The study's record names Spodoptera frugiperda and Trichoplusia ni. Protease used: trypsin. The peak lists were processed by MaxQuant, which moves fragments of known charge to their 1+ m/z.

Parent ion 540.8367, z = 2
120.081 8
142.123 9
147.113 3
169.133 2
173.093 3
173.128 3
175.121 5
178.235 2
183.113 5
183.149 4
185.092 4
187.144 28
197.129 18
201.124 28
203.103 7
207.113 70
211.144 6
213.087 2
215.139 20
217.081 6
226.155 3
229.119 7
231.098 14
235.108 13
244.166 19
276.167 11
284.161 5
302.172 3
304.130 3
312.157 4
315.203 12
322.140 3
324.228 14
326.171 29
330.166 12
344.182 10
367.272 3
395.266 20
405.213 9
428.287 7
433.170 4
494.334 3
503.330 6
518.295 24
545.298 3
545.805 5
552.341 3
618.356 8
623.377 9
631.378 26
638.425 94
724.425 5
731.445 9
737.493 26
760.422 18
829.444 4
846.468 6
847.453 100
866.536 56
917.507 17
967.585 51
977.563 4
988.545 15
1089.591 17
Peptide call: ITEVPLLAPK (99%)
Mods: none | Backbone bonds with an ion: 8 of 9 | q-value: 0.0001 | Neutral mass: 1079.659 Da
Fragment matches: 147.113 y_1+ | 187.144 a_2+ | 197.129 b_2-H2O+ | 215.139 b_2+ | 226.155 y_2-H2O+ | 244.166 y_2+ | 312.157 internal TEV-H2O | 315.203 y_3+ | 324.228 internal PLL | 326.171 b_3-H2O+ | 330.166 internal TEV | 344.182 b_3+ | 395.266 internal PLLA | 428.287 y_4+ | 638.425 y_6+ | 737.493 y_7+ | 866.536 y_8+ | 967.585 y_9+